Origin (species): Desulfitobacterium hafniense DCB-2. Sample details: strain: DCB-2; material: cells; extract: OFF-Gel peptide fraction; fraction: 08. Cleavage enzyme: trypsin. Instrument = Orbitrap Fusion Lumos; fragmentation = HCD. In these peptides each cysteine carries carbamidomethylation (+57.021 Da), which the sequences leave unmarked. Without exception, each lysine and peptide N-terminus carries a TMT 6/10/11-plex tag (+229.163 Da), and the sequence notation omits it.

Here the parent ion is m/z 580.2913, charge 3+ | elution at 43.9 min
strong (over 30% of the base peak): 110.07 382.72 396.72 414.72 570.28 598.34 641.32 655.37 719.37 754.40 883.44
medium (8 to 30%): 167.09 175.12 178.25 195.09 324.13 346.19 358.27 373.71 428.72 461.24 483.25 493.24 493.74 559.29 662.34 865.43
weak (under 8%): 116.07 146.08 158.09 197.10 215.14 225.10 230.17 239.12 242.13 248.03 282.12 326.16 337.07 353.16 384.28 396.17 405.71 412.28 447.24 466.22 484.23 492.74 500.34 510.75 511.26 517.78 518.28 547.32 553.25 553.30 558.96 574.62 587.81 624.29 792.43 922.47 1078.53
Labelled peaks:
175.12: y1 +R
346.19: y3 +GN
483.25: y4 +H
242.13: y4++
570.28: y5 +S
641.32: y6 +A
754.40: y7 +I
883.44: y8 +E
510.75: y9++ +H
547.32: b3 +M(+15.99)VA
662.34: b4 +D
719.37: b5 +G
428.72: b6++ +H
493.24: b7++ +E
158.09: y1-NH3
466.22: y4-NH3
553.25: y5-NH3
624.29: y6-NH3
865.43: y8-H2O
412.28: b2-CH4SO
598.34: b4-CH4SO
655.37: b5-CH4SO
792.43: b6-CH4SO
484.23: b7-H2O++
558.96: p-CH4SO+++
167.09: int(GH-CO)
195.09: int(GH)
197.10: int(SH-CO)
225.10: int(SH)
282.12: int(SHG)
324.13: int(GHE)
353.16: int(ASHG)
396.17: int(SHGN)
110.07: H immonium
230.17: intact tag
493.74: b7++ M+1
Proposed sequence: M(+15.99)VADGHEIASHGNR (very high)
Modifications: oxidation on M1 | Molecular formula: C68[13C]4H116N23[15N]O24S | Precursor error: +5.8 ppm | Backbone bonds with an ion: 10 of 13 | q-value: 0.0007 | Observed mass: 1737.852 Da